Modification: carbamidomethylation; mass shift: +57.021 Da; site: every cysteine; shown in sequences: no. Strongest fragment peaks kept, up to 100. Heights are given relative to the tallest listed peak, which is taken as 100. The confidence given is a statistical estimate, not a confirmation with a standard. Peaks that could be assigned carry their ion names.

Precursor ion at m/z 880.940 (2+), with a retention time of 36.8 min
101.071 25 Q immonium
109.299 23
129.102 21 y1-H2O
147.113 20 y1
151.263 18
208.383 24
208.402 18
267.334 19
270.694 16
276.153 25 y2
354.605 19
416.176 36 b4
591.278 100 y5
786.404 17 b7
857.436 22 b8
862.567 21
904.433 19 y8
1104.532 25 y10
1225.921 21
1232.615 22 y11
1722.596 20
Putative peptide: TGQELKEAALEPSMEK (firm, 99%)
Bond coverage: 8 of 15
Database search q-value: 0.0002
Organism: Homo sapiens
Precursor neutral mass: 1759.865 Da

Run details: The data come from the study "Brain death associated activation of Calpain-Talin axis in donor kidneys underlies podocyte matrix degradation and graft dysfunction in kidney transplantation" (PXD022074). The biological material was derived from Homo sapiens. Conditions of this sample: run type: fraction series; material: kidney cortex biopsy, pooled; fraction: gel slice 06. Protease used: trypsin. Measured on Q Exactive HF.